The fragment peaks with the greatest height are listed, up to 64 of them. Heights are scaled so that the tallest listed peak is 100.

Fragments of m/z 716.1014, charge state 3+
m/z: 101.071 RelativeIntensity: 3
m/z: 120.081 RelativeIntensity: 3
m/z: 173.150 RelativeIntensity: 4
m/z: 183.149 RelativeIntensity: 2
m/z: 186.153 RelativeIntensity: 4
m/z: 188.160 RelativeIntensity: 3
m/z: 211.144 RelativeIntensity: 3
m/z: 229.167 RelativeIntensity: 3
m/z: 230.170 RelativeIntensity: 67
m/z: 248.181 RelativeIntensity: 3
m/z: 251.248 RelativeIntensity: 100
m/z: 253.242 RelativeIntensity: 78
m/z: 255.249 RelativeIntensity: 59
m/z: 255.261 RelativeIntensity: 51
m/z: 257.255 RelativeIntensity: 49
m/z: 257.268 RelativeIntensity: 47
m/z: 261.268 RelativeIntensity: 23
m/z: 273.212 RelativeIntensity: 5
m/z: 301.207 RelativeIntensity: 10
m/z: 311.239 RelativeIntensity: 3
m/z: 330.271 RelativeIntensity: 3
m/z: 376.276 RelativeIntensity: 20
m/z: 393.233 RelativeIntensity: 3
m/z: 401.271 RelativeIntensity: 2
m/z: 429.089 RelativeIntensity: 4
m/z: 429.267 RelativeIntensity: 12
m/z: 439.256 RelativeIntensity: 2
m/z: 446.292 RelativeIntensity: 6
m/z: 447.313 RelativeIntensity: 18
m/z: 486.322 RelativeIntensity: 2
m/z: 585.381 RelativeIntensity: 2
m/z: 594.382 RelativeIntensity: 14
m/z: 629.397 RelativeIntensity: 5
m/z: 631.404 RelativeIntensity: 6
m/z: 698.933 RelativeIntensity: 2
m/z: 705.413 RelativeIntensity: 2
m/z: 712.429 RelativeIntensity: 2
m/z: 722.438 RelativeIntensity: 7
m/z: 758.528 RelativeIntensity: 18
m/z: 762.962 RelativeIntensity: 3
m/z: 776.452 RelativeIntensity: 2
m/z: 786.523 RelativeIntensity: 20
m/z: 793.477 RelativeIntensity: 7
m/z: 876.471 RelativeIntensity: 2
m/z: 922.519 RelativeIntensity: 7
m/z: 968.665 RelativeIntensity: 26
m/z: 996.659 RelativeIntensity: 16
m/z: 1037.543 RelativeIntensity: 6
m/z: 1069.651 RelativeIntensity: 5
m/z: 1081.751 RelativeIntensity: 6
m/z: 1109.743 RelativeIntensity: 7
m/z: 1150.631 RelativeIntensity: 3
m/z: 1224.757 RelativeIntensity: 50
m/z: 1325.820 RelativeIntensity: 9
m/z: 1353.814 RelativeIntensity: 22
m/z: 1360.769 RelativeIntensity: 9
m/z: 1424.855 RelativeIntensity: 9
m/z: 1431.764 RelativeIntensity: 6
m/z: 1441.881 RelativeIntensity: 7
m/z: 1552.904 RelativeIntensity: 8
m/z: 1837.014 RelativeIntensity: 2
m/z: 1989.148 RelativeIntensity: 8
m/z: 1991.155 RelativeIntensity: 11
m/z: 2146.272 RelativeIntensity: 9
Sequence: [TMT6plex]-AQK[TMT6plex]PLLDEAQFAK[TMT6plex] 0.99
Modified residues: a TMT 6/10/11-plex tag on the N-terminus, a TMT 6/10/11-plex tag on K3 and a TMT 6/10/11-plex tag on K13; Calculated monoisotopic mass: 2145.2766 Da; Error: +2.7 ppm; Explained intensity: 38%; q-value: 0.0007; Neutral mass: 2145.282 Da; Specificity: one end was not made by the enzyme; Residues the ladder does not order: P4-L5
Peak assignments: 376.276 is y1+, 447.313 is y2+, 594.382 is y3+, 722.438 is y4+, 793.477 is y5+, 922.519 is y6+, 1037.543 is y7+, 1150.631 is y8+, 1360.769 is y10+, 301.207 is b1+, 429.267 is b2+, 786.523 is b3+, 996.659 is b5+, 1109.743 is b6+, 1353.814 is b8+, 1424.855 is b9+, 1552.904 is b10+, 705.413 is y4-NH3+, 776.452 is y5-NH3+, 273.212 is a1+, 401.271 is a2+, 758.528 is a3+, 968.665 is a5+, 1081.751 is a6+, 1325.820 is a8+, 2146.272 is precursor+, 439.256 is int(PLLD), 101.071 is imm(Q), 120.081 is imm(F), 230.170 is intact tag

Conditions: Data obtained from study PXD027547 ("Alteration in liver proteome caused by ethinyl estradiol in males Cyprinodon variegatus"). Source organism: Cyprinodon variegatus. The sample was digested using trypsin. Acquisition instrument: LTQ Orbitrap Elite.